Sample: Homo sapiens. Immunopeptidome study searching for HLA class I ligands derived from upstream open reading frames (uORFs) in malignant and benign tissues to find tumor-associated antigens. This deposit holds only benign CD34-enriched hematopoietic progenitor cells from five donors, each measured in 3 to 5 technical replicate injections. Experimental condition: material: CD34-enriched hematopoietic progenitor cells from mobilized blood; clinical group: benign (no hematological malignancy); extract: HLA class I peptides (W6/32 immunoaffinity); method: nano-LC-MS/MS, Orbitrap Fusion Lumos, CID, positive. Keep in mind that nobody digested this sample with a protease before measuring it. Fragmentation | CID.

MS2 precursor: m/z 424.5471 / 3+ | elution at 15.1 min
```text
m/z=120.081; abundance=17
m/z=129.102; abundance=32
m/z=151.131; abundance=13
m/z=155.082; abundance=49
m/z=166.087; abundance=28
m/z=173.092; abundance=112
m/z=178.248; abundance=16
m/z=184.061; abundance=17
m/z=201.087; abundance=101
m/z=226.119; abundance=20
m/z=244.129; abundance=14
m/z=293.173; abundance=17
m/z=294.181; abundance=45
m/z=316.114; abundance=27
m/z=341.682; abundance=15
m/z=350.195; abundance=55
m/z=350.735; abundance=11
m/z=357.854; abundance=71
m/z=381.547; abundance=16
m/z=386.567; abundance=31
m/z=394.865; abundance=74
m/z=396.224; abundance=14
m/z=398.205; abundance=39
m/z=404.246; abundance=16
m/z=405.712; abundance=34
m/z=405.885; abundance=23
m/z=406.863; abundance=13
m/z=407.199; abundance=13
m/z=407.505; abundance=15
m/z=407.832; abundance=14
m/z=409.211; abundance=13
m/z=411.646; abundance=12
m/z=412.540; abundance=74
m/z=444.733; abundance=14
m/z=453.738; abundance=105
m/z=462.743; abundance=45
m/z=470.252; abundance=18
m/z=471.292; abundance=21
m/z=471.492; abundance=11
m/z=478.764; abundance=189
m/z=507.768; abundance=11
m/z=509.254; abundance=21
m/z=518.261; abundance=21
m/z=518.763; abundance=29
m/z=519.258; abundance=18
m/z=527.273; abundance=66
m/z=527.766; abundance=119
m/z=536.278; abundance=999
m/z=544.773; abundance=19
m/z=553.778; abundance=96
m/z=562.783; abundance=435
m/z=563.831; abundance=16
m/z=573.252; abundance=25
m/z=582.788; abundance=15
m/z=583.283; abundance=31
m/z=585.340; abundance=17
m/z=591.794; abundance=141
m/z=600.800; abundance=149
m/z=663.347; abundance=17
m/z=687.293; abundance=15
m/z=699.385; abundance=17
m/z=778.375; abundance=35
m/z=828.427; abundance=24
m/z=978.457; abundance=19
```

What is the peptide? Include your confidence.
{"AEDKENYKKF": "99%"}

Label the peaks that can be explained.
166.087: y1, 294.181: y2, 585.340: y4, 293.173: y4^2, 699.385: y5, 350.195: y5^2, 828.427: y6, 478.764: y7^2, 536.278: y8^2, 357.854: y8^3, 600.800: y9^2, 201.087: b2, 316.114: b3, 573.252: b5, 687.293: b6, 978.457: b8, 553.778: b9^2, 341.682: y5-17^2, 405.712: y6-18^2, 470.252: y7-17^2, 527.273: y8-18^2, 527.766: y8-17^2, 591.794: y9-18^2, 544.773: b9-18^2, 173.092: a2, 244.129: DK internal, 120.081: immonium F